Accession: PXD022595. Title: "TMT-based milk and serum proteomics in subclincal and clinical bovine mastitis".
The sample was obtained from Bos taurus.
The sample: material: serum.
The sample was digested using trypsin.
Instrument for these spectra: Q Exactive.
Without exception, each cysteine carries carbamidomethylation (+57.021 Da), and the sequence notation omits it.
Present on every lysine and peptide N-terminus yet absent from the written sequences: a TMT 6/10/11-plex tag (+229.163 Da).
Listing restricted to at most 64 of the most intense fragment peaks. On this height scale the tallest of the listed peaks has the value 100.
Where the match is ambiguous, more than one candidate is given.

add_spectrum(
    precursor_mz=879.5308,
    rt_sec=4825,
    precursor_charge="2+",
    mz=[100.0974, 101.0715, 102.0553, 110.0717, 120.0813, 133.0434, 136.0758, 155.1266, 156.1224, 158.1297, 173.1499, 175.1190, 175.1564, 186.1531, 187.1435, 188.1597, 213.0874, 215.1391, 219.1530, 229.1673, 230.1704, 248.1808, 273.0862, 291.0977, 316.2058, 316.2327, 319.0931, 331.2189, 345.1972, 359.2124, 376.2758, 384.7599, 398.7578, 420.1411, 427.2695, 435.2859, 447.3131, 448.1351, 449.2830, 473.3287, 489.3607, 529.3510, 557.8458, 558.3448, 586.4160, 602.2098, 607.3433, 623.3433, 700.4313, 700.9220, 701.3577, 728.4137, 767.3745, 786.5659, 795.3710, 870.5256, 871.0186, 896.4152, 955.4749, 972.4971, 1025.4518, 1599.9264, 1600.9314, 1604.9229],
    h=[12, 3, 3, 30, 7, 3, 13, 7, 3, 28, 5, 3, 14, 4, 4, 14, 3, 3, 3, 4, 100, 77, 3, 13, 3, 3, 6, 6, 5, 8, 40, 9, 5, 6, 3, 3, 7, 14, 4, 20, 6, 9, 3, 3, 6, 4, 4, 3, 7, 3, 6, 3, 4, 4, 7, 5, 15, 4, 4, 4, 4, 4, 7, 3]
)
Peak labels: 376.2758 = y1, 489.3607 = y2, 786.5659 = y5, 529.3510 = y7²⁺, 700.4313 = y10²⁺, 359.2124 = b1, 972.4971 = b6, 955.4749 = b6-NH3, 331.2189 = a1, 558.3448 = a3, 870.5256 = p-H2O²⁺, 871.0186 = p-NH3²⁺, 102.0553 = immonium E, 230.1704 = whole tag
Putative peptide: ENLDRDIALLK
Reliability: 99%
Other possibilities: none found
PTMs: only the fixed ones; Calculated mass: 1757.0453 Da; Explained intensity: 34%; Bonds covered: 5 of 10; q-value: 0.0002; From protein: Prothrombin (F2, P00735); Species: Bos taurus